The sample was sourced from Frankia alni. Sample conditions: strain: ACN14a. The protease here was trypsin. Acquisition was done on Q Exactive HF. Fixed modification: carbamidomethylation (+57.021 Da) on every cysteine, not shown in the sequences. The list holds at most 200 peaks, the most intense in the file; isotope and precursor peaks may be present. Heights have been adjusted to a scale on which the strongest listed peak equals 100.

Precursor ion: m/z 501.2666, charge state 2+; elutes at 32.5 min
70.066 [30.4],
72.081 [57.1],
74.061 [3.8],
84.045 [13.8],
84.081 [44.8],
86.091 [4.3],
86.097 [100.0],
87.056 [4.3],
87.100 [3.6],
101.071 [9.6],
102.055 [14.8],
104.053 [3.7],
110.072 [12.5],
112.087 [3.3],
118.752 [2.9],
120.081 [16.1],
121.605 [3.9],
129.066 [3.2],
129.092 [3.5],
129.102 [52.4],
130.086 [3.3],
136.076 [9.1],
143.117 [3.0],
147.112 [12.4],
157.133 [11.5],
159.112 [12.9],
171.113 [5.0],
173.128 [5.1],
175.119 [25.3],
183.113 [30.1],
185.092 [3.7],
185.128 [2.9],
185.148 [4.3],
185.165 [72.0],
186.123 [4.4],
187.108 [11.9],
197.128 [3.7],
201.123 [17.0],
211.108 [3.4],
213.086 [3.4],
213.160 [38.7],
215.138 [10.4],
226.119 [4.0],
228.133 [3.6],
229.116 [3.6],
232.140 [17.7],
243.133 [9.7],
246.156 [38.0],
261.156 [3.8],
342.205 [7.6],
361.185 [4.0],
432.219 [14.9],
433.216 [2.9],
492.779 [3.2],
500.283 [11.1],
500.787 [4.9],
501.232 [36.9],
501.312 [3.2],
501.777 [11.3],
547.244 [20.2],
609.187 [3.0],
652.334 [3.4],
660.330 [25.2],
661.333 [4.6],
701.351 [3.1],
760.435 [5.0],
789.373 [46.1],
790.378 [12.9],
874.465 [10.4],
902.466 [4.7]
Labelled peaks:
- 175.12: y1 +R
- 246.16: y2 +A
- 361.19: y3 +D
- 432.22: y4 +A
- 547.24: y5 +D
- 660.33: y6 +I
- 789.37: y7 +E
- 902.47: y8 +L
- 213.16: b2 +VL
- 342.21: b3 +E
- 185.17: a2
- 215.14: internal LE-CO
- 243.13: internal LE
- 72.08: Imm-V
- 84.05: Imm-E-H2O
- 86.10: Imm-L/I
- 102.06: Imm-E
- 112.09: Imm-R-NH3
- 87.10: Imm-L/I M+1
- 661.33: y6 M+1
- 790.38: y7 M+1
Putative peptide: VLEIDADAR (almost certain)
Elemental formula: C42H72N12O16
Backbone bonds with an ion: 8 of 8
Protein: FAD-binding PCMH-type domain-containing protein (FRAAL2801, Q0RM07)
Position in protein: 181-189
Taxon: Frankia alni
Measured neutral mass: 1000.519 Da
Residues whose order the peaks leave open: none